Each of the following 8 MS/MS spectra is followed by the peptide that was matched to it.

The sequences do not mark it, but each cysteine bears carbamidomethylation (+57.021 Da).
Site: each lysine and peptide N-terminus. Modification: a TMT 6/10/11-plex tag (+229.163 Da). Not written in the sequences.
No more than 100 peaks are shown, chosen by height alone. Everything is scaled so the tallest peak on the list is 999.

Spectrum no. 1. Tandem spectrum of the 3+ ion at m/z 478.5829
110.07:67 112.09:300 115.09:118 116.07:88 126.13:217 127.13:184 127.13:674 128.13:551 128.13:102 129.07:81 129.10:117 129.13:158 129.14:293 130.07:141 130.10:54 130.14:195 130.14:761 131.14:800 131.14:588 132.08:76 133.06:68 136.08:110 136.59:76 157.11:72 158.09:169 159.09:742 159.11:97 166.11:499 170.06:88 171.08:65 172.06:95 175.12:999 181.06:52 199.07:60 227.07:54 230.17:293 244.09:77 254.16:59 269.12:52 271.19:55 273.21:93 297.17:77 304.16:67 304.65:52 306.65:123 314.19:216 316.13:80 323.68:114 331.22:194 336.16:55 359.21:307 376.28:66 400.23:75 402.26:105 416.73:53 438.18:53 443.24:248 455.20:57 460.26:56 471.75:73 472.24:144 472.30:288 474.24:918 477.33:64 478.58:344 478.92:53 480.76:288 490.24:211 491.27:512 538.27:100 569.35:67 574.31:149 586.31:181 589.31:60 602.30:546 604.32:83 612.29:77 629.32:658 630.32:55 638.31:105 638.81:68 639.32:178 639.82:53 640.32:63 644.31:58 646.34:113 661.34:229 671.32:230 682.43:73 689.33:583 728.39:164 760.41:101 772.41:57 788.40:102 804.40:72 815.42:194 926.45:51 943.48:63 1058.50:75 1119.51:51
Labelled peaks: 175.12: y(1) +R | 331.22: y(2) +R | 166.11: y(2) 2+ | 460.26: y(3) +E | 646.34: y(4) +W | 323.68: y(4) 2+ | 416.73: y(6) 2+ +SV | 480.76: y(7) 2+ +Q | 538.27: y(8) 2+ +D | 359.21: b(1) +E | 474.24: b(2) +D | 602.30: b(3) +Q | 689.33: b(4) +S | 788.40: b(5) +V | 157.11: y(1)-H2O | 158.09: y(1)-NH3 | 314.19: y(2)-NH3 | 443.24: y(3)-NH3 | 629.32: y(4)-NH3 | 728.39: y(5)-NH3 | 815.42: y(6)-NH3 | 943.48: y(7)-NH3 | 471.75: y(7)-H2O 2+ | 472.24: y(7)-NH3 2+ | 1058.50: y(8)-NH3 | 671.32: b(4)-H2O | 574.31: a(3) | 661.34: a(4) | 760.41: a(5) | 478.58: p 3+ | 244.09: int(DQ) | 316.13: int(WE) | 112.09: immonium R-NH3 | 159.09: immonium W | 230.17: whole tag | 126.13: tag reporter | 127.13: tag reporter | 127.13: tag reporter | 128.13: tag reporter | 128.13: tag reporter | 129.13: tag reporter | 129.14: tag reporter | 130.14: tag reporter | 130.14: tag reporter | 131.14: tag reporter | 131.14: tag reporter | 478.92: p 3+ isotope | 630.32: y(4)-NH3 isotope
Peptide candidates: {"EDQSVWERR": 0.99}
Mods: only the fixed ones
Theoretical neutral mass: 1432.7262 Da
Error: +0.5 ppm
Share of listed intensity explained: 74%
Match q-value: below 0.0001
Neutral mass: 1432.727 Da
Stretches of unproven order: none

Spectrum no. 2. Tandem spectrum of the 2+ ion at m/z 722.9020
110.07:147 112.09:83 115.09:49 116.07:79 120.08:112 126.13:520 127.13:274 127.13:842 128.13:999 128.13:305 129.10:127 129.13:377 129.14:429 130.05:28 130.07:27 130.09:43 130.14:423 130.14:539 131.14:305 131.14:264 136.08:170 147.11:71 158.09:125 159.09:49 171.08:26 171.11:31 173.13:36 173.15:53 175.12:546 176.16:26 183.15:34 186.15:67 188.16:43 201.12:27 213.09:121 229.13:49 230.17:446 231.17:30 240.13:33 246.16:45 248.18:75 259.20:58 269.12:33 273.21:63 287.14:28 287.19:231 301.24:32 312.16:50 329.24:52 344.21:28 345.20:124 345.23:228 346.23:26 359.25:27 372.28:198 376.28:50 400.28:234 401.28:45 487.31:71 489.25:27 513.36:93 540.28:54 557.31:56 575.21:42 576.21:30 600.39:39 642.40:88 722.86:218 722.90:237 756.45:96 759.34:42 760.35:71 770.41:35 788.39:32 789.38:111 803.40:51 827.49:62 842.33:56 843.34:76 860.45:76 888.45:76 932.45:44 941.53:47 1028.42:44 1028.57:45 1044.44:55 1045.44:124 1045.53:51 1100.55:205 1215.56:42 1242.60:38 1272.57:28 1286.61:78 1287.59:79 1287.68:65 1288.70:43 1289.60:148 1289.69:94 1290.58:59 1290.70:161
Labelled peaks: 175.12: y(1) +R | 803.40: y(7) | 932.45: y(8) +E | 1045.53: y(9) +L | 287.19: b(1) +G | 400.28: b(2) +L | 513.36: b(3) +L | 642.40: b(4) +E | 756.45: b(5) +N | 827.49: b(6) +A | 941.53: b(7) +N | 1028.57: b(8) +S | 158.09: y(1)-NH3 | 287.14: y(2)-NH3 | 259.20: a(1) | 372.28: a(2) | 722.90: p 2+ | 112.09: immonium R-NH3 | 230.17: whole tag | 126.13: tag reporter | 127.13: tag reporter | 127.13: tag reporter | 128.13: tag reporter | 128.13: tag reporter | 129.13: tag reporter | 129.14: tag reporter | 130.14: tag reporter | 130.14: tag reporter | 131.14: tag reporter | 131.14: tag reporter | 231.17: whole tag isotope | 401.28: b(2) isotope
Peptide candidates: {"GLLENANSLER": 0.99}
Mods: only the fixed ones
Theoretical neutral mass: 1443.7884 Da
Error: +0.7 ppm
Share of listed intensity explained: 64%
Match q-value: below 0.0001
Neutral mass: 1443.789 Da
Stretches of unproven order: L9-E10

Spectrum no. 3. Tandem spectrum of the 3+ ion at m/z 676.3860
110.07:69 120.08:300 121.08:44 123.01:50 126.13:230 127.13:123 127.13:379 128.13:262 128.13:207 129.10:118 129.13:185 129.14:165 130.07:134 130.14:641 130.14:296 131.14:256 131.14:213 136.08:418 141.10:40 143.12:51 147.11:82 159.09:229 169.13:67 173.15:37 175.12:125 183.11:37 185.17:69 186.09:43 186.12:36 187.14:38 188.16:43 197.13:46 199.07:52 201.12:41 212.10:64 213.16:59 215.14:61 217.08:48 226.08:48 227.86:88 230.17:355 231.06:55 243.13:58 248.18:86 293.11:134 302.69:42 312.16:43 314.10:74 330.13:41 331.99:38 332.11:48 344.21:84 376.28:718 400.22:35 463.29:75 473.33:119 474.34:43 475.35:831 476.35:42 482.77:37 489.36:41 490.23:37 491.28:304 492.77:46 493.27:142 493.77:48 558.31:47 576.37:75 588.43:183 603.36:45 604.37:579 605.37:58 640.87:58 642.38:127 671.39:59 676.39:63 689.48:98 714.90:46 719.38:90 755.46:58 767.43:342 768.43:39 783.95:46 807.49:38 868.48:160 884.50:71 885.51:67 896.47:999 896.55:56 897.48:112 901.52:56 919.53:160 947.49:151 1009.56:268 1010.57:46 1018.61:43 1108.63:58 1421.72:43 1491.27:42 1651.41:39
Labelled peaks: 376.28: y(1) +K | 475.35: y(2) +V | 588.43: y(3) +L | 689.48: y(4) +T | 919.53: y(6) +DD | 1018.61: y(7) +V | 344.21: b(1) +N | 491.28: b(2) +F | 604.37: b(3) +I | 767.43: b(4) +Y | 896.47: b(5) +E | 1009.56: b(6) +L | 1108.63: b(7) +V | 901.52: y(6)-H2O | 1421.72: b(10)-H2O | 463.29: a(2) | 576.37: a(3) | 868.48: a(5) | 676.39: p 3+ | 185.17: int(LV-CO) | 187.14: int(TL-CO) | 197.13: int(TL-H2O) | 199.07: int(DT-H2O) | 213.16: int(LV) | 215.14: int(TL) | 217.08: int(DT) | 231.06: int(DD) | 243.13: int(EL) | 293.11: int(YE) | 314.10: int(DDT-H2O) | 330.13: int(VDD) | 332.11: int(DDT) | 120.08: immonium F | 136.08: immonium Y | 230.17: whole tag | 126.13: tag reporter | 127.13: tag reporter | 127.13: tag reporter | 128.13: tag reporter | 128.13: tag reporter | 129.13: tag reporter | 129.14: tag reporter | 130.14: tag reporter | 130.14: tag reporter | 131.14: tag reporter | 131.14: tag reporter | 121.08: immonium F isotope | 476.35: y(2) isotope | 605.37: b(3) isotope | 768.43: b(4) isotope | 897.48: b(5) isotope | 1010.57: b(6) isotope
Peptide candidates: {"NFIYELVDDTLVK": 0.99}
Mods: only the fixed ones
Theoretical neutral mass: 2026.1392 Da
Error: -1.5 ppm
Share of listed intensity explained: 76%
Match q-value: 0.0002
Neutral mass: 2026.136 Da
Stretches of unproven order: none

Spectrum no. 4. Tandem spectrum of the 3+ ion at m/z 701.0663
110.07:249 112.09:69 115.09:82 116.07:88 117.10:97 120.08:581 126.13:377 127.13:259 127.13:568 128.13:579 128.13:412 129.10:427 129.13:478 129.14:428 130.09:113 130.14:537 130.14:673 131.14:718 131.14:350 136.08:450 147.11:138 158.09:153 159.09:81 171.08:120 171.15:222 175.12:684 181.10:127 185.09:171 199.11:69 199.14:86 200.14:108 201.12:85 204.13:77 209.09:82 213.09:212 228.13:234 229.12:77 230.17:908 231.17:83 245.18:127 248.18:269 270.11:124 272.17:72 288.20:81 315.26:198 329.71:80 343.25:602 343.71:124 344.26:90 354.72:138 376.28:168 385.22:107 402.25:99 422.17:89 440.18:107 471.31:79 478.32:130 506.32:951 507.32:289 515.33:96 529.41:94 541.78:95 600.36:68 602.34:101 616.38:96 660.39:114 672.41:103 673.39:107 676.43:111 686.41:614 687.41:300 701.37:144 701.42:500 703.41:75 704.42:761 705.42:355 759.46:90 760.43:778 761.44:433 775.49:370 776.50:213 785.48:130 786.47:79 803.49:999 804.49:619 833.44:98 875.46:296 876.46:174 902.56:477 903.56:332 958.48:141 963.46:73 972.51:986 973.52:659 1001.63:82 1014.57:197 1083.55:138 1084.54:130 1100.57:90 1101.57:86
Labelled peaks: 175.12: y(1) +R | 288.20: y(2) +I | 402.25: y(3) +N | 515.33: y(4) +I | 616.38: y(5) +T | 703.41: y(6) +S | 760.43: y(7) +G | 875.46: y(8) +D | 972.51: y(9) +P | 1100.57: y(10) +Q | 343.25: b(1) +L | 506.32: b(2) +Y | 704.42: b(4) +PT | 803.49: b(5) +V | 902.56: b(6) +V | 1001.63: b(7) +V | 158.09: y(1)-NH3 | 385.22: y(3)-NH3 | 1083.55: y(10)-NH3 | 541.78: y(10)-H2O 2+ | 686.41: b(4)-H2O | 785.48: b(5)-H2O | 315.26: a(1) | 478.32: a(2) | 676.43: a(4) | 775.49: a(5) | 171.15: int(VV-CO) | 181.10: int(PT-H2O) | 185.09: int(PD-CO) | 199.11: int(PT) | 199.14: int(VV) | 200.14: int(VQ-CO) | 201.12: int(TV) | 213.09: int(PD) | 228.13: int(VQ) | 270.11: int(PDG) | 112.09: immonium R-NH3 | 136.08: immonium Y | 230.17: whole tag | 126.13: tag reporter | 127.13: tag reporter | 127.13: tag reporter | 128.13: tag reporter | 128.13: tag reporter | 129.13: tag reporter | 129.14: tag reporter | 130.14: tag reporter | 130.14: tag reporter | 131.14: tag reporter | 131.14: tag reporter | 231.17: whole tag isotope | 344.26: b(1) isotope | 507.32: b(2) isotope | 687.41: b(4)-H2O isotope | 705.42: b(4) isotope | 761.44: y(7) isotope | 776.50: a(5) isotope | 804.49: b(5) isotope | 876.46: y(8) isotope | 903.56: b(6) isotope | 973.52: y(9) isotope | 1084.54: y(10)-NH3 isotope | 1101.57: y(10) isotope
Peptide candidates: {"LYPTVVVQPDGSTINIR": 0.99}
Mods: only the fixed ones
Theoretical neutral mass: 2100.1782 Da
Error: -0.5 ppm
Share of listed intensity explained: 80%
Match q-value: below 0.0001
Neutral mass: 2100.177 Da
Stretches of unproven order: P3-T4

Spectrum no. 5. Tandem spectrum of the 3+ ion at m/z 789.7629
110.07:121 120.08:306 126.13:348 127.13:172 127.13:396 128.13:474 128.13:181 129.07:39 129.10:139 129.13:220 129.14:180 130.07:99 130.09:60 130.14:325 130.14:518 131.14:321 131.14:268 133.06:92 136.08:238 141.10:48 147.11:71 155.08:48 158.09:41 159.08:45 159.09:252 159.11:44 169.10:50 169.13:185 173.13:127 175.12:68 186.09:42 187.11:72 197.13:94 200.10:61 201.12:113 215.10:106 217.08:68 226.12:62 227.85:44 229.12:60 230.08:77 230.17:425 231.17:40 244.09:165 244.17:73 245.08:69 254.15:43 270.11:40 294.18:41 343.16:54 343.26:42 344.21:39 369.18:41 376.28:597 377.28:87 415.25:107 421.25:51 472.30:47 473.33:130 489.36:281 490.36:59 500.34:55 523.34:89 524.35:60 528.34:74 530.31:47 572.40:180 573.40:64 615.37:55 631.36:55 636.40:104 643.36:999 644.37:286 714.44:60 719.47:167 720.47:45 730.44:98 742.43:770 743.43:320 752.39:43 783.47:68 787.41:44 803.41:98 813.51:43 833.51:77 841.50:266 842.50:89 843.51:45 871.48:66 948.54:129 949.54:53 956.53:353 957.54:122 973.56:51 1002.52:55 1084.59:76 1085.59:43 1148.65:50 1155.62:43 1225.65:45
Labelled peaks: 376.28: y(1) +K | 489.36: y(2) +I | 636.40: y(3) +M[Oxidation] | 783.47: y(4) +F | 415.25: b(2) +AN | 528.34: b(3) +L | 643.36: b(4) +D | 742.43: b(5) +V | 841.50: b(6) +V | 956.53: b(7) +D | 1084.59: b(8) +Q | 1155.62: b(9) +A | 572.40: y(3)-CH4SO | 719.47: y(4)-CH4SO | 833.51: y(5)-CH4SO | 948.54: y(6)-CH4SO | 1148.65: y(8)-CH4SO | 500.34: a(3) | 615.37: a(4) | 714.44: a(5) | 813.51: a(6) | 159.08: int(AS) | 173.13: int(SI-CO) | 187.11: int(DV-CO) | 200.10: int(QA) | 201.12: int(SI) | 215.10: int(DV) | 229.12: int(LD) | 230.08: int(DN) | 244.09: int(DQ) | 343.16: int(NLD) | 120.08: immonium F | 230.17: whole tag | 126.13: tag reporter | 127.13: tag reporter | 127.13: tag reporter | 128.13: tag reporter | 128.13: tag reporter | 129.13: tag reporter | 129.14: tag reporter | 130.14: tag reporter | 130.14: tag reporter | 131.14: tag reporter | 131.14: tag reporter | 231.17: whole tag isotope | 377.28: y(1) isotope | 490.36: y(2) isotope | 573.40: y(3)-CH4SO isotope | 644.37: b(4) isotope | 720.47: y(4)-CH4SO isotope | 743.43: b(5) isotope | 842.50: b(6) isotope | 843.51: b(6) 2nd isotope | 949.54: y(6)-CH4SO isotope | 957.54: b(7) isotope | 1085.59: b(8) isotope
Peptide candidates: {"ANLDVVDQASIDNFM[Oxidation]IK": 0.99}
Mods: oxidation on M15
Theoretical neutral mass: 2366.2557 Da
Error: +4.7 ppm
Share of listed intensity explained: 77%
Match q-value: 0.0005
Neutral mass: 2366.267 Da
Stretches of unproven order: A1-N2, S10-N13

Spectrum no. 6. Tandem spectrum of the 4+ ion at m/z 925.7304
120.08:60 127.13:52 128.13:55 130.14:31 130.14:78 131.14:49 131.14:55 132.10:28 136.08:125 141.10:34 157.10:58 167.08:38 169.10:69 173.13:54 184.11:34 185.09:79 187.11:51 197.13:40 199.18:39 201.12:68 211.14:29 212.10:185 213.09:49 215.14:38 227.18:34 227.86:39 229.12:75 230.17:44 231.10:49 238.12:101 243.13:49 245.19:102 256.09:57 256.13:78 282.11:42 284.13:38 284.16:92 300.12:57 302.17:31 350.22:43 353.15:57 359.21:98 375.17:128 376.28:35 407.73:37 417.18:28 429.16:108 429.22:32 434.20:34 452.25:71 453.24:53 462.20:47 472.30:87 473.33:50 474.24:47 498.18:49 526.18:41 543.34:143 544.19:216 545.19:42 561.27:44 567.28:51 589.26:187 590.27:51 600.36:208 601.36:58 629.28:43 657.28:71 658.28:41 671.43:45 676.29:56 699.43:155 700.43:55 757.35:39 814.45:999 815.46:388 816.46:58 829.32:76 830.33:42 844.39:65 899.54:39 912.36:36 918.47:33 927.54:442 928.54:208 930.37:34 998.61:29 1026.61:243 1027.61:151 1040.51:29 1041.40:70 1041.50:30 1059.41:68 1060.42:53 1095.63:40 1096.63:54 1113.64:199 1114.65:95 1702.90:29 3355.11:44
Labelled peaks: 132.10: y(1) +I | 245.19: y(2) +I | 359.21: b(1) +E | 472.30: b(2) +L | 543.34: b(3) +A | 600.36: b(4) +G | 699.43: b(5) +V | 814.45: b(6) +D | 927.54: b(7) +L | 1026.61: b(8) +V | 1113.64: b(9) +S | 227.18: y(2)-H2O | 1095.63: b(9)-H2O | 671.43: a(5) | 899.54: a(7) | 998.61: a(8) | 238.12: int(PAS-H2O) | 256.13: int(PAS) | 282.11: int(PSD-H2O) | 284.13: int(DPA) | 284.16: int(VSP) | 300.12: int(PSD) | 302.17: int(SIT) | 375.17: int(PNY) | 429.16: int(PSDE) | 462.20: int(SPNY) | 474.24: int(PNYV) | 544.19: int(PSDED) | 589.26: int(PNYVD) | 657.28: int(PSDEDL) | 136.08: immonium Y | 230.17: whole tag | 127.13: tag reporter | 128.13: tag reporter | 130.14: tag reporter | 130.14: tag reporter | 131.14: tag reporter | 131.14: tag reporter | 545.19: int(PSDED) isotope | 590.27: int(PNYVD) isotope | 601.36: b(4) isotope | 658.28: int(PSDEDL) isotope | 700.43: b(5) isotope | 815.46: b(6) isotope | 816.46: b(6) 2nd isotope | 928.54: b(7) isotope | 1027.61: b(8) isotope | 1096.63: b(9)-H2O isotope | 1114.65: b(9) isotope
Peptide candidates: {"ELAGVDLVSPNYVDPASITLPSDEDLGDTEIII": 0.90}
Mods: only the fixed ones
Theoretical neutral mass: 3698.8869 Da
Error: +1.5 ppm
Share of listed intensity explained: 69%
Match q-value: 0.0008
Neutral mass: 3698.892 Da
Stretches of unproven order: P10-I31

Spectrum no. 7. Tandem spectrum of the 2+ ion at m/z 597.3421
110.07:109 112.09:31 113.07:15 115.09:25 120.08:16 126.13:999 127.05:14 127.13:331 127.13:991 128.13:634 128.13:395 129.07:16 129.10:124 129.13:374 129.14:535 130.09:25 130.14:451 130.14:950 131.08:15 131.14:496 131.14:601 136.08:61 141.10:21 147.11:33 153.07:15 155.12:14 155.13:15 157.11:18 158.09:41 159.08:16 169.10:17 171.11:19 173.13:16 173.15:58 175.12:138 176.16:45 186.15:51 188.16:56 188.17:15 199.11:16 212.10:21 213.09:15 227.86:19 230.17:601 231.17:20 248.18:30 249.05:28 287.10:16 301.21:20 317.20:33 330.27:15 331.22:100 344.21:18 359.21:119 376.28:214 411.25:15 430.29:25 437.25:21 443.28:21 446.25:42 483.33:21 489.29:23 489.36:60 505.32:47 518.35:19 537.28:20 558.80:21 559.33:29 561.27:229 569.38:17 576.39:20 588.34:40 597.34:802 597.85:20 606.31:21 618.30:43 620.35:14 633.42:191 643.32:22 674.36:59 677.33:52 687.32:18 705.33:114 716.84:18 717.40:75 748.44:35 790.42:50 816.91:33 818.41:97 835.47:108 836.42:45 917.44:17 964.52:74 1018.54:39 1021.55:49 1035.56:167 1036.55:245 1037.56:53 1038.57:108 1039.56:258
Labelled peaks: 376.28: y(1) +K | 489.36: y(2) +L | 576.39: y(3) +S | 633.42: y(4) +G | 748.44: y(5) +D | 835.47: y(6) +S | 359.21: b(1) +E | 446.25: b(2) +S | 561.27: b(3) +D | 618.30: b(4) +G | 705.33: b(5) +S | 818.41: b(6) +L | 687.32: b(5)-H2O | 331.22: a(1) | 677.33: a(5) | 790.42: a(6) | 588.34: p-H2O 2+ | 597.34: p 2+ | 230.17: whole tag | 126.13: tag reporter | 127.13: tag reporter | 127.13: tag reporter | 128.13: tag reporter | 128.13: tag reporter | 129.13: tag reporter | 129.14: tag reporter | 130.14: tag reporter | 130.14: tag reporter | 131.14: tag reporter | 131.14: tag reporter | 231.17: whole tag isotope | 597.85: p 2+ isotope
Peptide candidates: {"ESDGSLK": 0.99}
Mods: only the fixed ones
Theoretical neutral mass: 1192.6705 Da
Error: -0.7 ppm
Share of listed intensity explained: 77%
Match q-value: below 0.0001
Neutral mass: 1192.670 Da
Stretches of unproven order: none

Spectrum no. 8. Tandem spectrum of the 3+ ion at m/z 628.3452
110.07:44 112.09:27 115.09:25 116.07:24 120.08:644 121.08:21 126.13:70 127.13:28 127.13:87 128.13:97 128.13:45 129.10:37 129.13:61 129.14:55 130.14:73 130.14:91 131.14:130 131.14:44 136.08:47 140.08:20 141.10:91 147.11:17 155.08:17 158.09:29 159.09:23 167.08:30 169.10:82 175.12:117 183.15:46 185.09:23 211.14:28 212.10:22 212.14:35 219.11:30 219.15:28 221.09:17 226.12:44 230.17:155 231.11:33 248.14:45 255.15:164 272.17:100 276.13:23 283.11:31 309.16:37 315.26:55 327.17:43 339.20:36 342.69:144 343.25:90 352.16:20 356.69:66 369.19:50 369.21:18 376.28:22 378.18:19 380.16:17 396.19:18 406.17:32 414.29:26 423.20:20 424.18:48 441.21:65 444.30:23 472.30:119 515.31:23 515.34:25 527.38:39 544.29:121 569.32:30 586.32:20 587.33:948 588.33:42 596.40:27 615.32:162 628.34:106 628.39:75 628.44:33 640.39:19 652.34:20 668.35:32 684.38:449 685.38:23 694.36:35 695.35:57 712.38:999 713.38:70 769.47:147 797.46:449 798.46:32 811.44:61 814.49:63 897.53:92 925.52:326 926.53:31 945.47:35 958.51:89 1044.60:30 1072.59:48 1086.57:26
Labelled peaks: 175.12: y(1) +R | 272.17: y(2) +P | 544.29: y(5) +GTN | 615.32: y(6) +A | 712.38: y(7) +P | 356.69: y(7) 2+ | 811.44: y(8) +V | 958.51: y(9) +F | 1086.57: y(10) +Q | 343.25: b(1) +I | 472.30: b(2) +E | 587.33: b(3) +D | 684.38: b(4) +P | 797.46: b(5) +L | 925.52: b(6) +Q | 1072.59: b(7) +F | 158.09: y(1)-NH3 | 255.15: y(2)-NH3 | 369.19: y(3)-NH3 | 694.36: y(7)-H2O | 695.35: y(7)-NH3 | 569.32: b(3)-H2O | 315.26: a(1) | 444.30: a(2) | 769.47: a(5) | 897.53: a(6) | 1044.60: a(7) | 141.10: int(PA-CO) | 169.10: int(PA) | 183.15: int(PL-CO) | 211.14: int(PL) | 212.10: int(NP) | 226.12: int(PAG) | 248.14: int(QF-CO) | 276.13: int(QF) | 327.17: int(PAGT) | 339.20: int(PLQ) | 441.21: int(PAGTN) | 112.09: immonium R-NH3 | 120.08: immonium F | 230.17: whole tag | 126.13: tag reporter | 127.13: tag reporter | 127.13: tag reporter | 128.13: tag reporter | 128.13: tag reporter | 129.13: tag reporter | 129.14: tag reporter | 130.14: tag reporter | 130.14: tag reporter | 131.14: tag reporter | 131.14: tag reporter | 121.08: immonium F isotope | 588.33: b(3) isotope | 685.38: b(4) isotope | 713.38: y(7) isotope | 798.46: b(5) isotope | 926.53: b(6) isotope
Peptide candidates: {"IEDPLQFVPAGTNPR": 0.99}
Mods: only the fixed ones
Theoretical neutral mass: 1882.0152 Da
Error: -0.7 ppm
Share of listed intensity explained: 84%
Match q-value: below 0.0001
Neutral mass: 1882.014 Da
Stretches of unproven order: G11-N13

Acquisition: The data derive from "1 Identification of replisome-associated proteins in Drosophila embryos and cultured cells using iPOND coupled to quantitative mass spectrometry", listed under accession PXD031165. Sample: Drosophila melanogaster. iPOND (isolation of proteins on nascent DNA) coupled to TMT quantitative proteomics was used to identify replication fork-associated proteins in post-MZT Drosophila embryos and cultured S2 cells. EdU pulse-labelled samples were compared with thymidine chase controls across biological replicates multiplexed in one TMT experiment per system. Recorded for this sample: extract: iPOND streptavidin pull-down of EdU-labelled nascent chromatin; multiplexed conditions: EdU pulse and thymidine chase replicates. Protease used: trypsin. Fragmentation was done with HCD.